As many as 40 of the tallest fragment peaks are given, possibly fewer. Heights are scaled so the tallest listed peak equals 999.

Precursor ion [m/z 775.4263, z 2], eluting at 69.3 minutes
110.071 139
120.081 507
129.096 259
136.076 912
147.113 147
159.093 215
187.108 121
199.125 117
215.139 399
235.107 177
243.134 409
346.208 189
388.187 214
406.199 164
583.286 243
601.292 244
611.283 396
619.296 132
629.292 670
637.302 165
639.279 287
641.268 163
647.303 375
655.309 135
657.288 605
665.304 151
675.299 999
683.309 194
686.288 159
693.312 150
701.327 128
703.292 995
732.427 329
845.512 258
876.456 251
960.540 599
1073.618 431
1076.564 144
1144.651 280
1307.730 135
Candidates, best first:
1) ELYALDLSSLVAGAK 0.99
Theoretical neutral mass: 1548.8399 Da
Error: -1.2 ppm
Cleavages seen: 8 of 14
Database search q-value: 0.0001
Stretches of unproven order: E1-L2, S8-V11, A12-A14
Assigned peaks: Y immonium (136.076), y(1) (147.113), a(2) (215.139), b(2) (243.134), y(4) (346.208), b(3)-H2O (388.187), b(3) (406.199), y(8) (732.427), y(9) (845.512), y(10) (960.540), y(11) (1073.618), y(12) (1144.651), y(13) (1307.730)

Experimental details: The protease here was trypsin.